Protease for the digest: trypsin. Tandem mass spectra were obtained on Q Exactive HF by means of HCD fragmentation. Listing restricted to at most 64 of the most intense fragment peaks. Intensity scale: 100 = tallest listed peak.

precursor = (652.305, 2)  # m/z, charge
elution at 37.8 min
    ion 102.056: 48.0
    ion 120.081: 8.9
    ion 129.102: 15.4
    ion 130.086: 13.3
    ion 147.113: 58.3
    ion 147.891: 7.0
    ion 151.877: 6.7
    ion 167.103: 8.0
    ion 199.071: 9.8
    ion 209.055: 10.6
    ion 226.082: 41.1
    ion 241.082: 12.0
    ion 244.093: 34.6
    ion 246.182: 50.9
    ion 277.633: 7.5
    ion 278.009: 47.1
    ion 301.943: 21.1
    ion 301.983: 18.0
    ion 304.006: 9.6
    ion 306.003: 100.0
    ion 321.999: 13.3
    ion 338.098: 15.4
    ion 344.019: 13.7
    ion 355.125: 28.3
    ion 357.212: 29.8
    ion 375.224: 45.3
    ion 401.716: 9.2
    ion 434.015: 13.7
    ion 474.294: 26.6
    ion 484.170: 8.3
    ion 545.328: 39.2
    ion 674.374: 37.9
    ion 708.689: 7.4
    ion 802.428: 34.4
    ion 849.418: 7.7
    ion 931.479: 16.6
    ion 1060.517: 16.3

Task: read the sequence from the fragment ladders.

Converting the precursor at m/z 652.305 (2+) to neutral mass gives 1302.595 Da.

Here is the y series, read from the C-terminus and starting from water plus a proton (19.018):
y1 147.113: +128.095 = K
y2 246.182: +99.069 = V
y3 375.224: +129.042 = E
y4 474.294: +99.070 = V
y5 545.328: +71.034 = A
y6 674.374: +129.046 = E
y7 802.428: +128.054 = Q
y8 931.479: +129.051 = E
y9 1060.517: +129.038 = E
Gap between the last y ion and the whole peptide (MH+): 243.09 = a mass that would fit D + Q, or E + N, or G + W

Partial sequence: (243.09 Da)EEQEAVEVK.

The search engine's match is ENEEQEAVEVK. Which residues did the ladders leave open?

- EN: calculated 243.086, observed 243.09
Calculated mass 1302.594 Da; observed 1302.595 Da.

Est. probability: 0.99
Peak assignments:
  102.056 a1
  129.102 y1-18
  130.086 y1-17
  147.113 y1
  226.082 b2-18
  244.093 b2
  246.182 y2
  355.125 b3-18
  357.212 y3-18
  375.224 y3
  401.716 y7^2
  474.294 y4
  484.170 b4-18
  545.328 y5
  674.374 y6
  802.428 y7
  931.479 y8
  1060.517 y9